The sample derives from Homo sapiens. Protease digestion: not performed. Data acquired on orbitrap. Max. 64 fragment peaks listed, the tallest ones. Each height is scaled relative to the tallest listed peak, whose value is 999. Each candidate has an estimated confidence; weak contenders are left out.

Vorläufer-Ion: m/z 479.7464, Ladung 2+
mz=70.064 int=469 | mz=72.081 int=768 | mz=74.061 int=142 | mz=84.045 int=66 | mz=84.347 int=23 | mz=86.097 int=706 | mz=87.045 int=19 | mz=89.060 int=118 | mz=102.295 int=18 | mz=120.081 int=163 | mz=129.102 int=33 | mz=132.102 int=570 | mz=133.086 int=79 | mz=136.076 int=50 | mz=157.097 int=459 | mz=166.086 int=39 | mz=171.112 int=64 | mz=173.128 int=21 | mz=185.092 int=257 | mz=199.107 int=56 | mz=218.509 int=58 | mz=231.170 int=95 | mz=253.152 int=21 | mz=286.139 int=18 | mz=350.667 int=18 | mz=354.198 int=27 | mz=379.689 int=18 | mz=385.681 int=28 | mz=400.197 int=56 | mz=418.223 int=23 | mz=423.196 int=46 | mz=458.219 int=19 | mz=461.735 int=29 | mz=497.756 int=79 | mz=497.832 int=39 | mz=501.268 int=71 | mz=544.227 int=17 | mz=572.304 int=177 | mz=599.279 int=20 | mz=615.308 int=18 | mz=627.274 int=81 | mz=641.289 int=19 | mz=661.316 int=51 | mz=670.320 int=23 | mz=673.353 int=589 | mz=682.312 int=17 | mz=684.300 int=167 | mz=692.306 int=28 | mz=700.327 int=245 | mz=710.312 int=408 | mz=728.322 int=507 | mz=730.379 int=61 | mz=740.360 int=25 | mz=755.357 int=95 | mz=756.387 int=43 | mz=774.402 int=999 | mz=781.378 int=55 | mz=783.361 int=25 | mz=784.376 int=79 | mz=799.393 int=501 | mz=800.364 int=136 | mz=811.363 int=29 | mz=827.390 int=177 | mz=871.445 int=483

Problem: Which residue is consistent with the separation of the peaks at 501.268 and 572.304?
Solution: Spacing 71.036 -> alanine (A), residue mass 71.037.

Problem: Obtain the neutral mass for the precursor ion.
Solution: 957.478 Da [(m/z − 1.00728) × 2].

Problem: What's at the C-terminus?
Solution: Leucine or isoleucine, symbol L/I.

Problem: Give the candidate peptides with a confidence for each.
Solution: SPTTAASPNL
P(correct): 0.98

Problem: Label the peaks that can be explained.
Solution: imm P at 70.064, imm T at 74.061, imm L/I at 86.097, y(1) at 132.102, a(2) at 157.097, internal PT-CO at 171.112, b(2) at 185.092, internal PT at 199.107, b(3) at 286.139, b(5) at 458.219, y(5) at 501.268, y(6) at 572.304, y(7) at 673.353, y(8)-H2O at 756.387, y(8) at 774.402, a(9) at 799.393, b(9) at 827.390, y(9) at 871.445

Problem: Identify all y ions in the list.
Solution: y1, y5, y6, y7, y8 and y9.

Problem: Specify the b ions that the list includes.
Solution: b2, b3, b5 and b9.